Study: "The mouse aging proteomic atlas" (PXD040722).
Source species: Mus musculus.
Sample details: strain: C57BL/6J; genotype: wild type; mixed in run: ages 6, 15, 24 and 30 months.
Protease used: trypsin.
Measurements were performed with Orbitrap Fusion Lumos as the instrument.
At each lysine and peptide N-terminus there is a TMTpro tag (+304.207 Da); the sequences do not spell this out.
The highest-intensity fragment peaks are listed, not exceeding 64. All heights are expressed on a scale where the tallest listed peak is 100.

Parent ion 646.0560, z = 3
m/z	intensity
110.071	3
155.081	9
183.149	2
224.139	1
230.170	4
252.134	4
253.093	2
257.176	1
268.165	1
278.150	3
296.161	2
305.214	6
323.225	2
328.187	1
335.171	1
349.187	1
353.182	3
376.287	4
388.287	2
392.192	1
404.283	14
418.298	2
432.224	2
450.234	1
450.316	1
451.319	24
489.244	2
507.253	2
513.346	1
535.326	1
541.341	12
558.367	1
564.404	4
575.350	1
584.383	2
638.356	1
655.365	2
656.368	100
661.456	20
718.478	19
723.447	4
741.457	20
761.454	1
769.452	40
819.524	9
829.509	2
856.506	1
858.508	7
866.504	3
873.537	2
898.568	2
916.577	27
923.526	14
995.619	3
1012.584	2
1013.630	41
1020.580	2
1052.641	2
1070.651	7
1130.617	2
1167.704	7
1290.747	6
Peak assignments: y1 +K = 451.32, y2 +I = 564.40, y3 +P = 661.46, y4 +G = 718.48, y5 +T = 819.52, y6 +P = 916.58, y7 +P = 1013.63, y8 +G = 1070.65, y9 +P = 1167.70, b1 +V = 404.28, b2 +H = 541.34, b3 +D = 656.37, b4 +I = 769.45, b5 +P = 866.50, b6 +G = 923.53, b7 +P = 1020.58, b10^2 +PTG = 638.36, y6-H2O = 898.57, y7-H2O = 995.62, y8-H2O = 1052.64, y9-H2O^2 = 575.35, a1 = 376.29, a2 = 513.35, a4 = 741.46, PG internal = 155.08, PGP internal = 252.13, HD internal = 253.09, IPG internal = 268.17, PPT-H2O internal = 278.15, PPT internal = 296.16, PGPP internal = 349.19, GPPT internal = 353.18, PGPPT internal = 450.23, PGPPTG internal = 507.25, imm(H) = 110.07, cleaved tag = 305.21
Top candidate: VHDIPGPPTGPIK
ID confidence: 0.99
Modifications: only the fixed ones
Formula: C77[13C]14H148N18[15N]4O23
Calculated monoisotopic mass: 1935.1439 Da
Mass error: +1.2 ppm
Explained intensity: 88%
Backbone bonds with an ion: 12 of 12
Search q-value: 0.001
Observed mass: 1935.146 Da
Termini: one end was not made by the enzyme